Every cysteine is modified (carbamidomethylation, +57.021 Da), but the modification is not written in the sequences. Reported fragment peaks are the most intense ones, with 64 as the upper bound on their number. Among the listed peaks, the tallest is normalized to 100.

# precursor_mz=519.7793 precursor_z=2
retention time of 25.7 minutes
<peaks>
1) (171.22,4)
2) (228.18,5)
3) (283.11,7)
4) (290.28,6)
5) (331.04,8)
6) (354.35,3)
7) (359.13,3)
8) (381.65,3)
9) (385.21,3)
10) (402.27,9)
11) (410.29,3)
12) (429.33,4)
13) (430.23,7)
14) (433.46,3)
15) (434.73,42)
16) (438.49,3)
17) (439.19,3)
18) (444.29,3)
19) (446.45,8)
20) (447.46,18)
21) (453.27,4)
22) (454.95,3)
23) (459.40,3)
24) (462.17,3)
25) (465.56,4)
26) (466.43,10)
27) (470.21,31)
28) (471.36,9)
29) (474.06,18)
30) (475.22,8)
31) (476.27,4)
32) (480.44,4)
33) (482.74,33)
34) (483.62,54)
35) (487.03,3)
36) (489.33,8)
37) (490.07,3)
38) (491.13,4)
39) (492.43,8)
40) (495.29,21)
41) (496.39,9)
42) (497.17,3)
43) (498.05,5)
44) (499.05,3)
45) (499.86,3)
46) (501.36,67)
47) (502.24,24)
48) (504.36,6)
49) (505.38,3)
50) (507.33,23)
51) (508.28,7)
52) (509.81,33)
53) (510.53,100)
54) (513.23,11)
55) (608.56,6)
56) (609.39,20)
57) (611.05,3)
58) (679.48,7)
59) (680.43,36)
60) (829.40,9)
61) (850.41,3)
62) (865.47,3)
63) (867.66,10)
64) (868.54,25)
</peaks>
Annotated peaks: 609.39 -> y5, 680.43 -> y6 +A, 868.54 -> y8 +GM, 434.73 -> y8++, 470.21 -> y9++ +A, 171.22 -> b2 +VA, 228.18 -> b3 +G, 359.13 -> b4 +M, 430.23 -> b5 +A, 829.40 -> b8 +VYH, 402.27 -> a5, 510.53 -> prec-H2O++
Assignment: VAGMAVYHGK[Label:13C(6)] 99%
Cleavages seen: 6 of 9
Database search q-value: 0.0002
From protein: E3 ubiquitin-protein ligase NEDD4 (Nedd4, P46935)
Precursor neutral mass: 1037.544 Da

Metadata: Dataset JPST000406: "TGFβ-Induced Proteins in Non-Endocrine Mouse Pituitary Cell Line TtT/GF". Species of origin: Mus musculus. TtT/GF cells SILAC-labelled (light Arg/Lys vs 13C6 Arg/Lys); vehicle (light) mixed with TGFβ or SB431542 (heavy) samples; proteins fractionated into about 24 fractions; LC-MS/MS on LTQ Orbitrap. Conditions of this sample: strain: TtT/GF; material: cultured cells; silac mix: vehicle (light) and SB431542 TGFβ receptor I inhibitor (heavy); fraction: fraction 22. Digestion enzyme: trypsin. For these measurements the instrument was LTQ Orbitrap. MS2 resolution: low (0.5 m/z tolerance).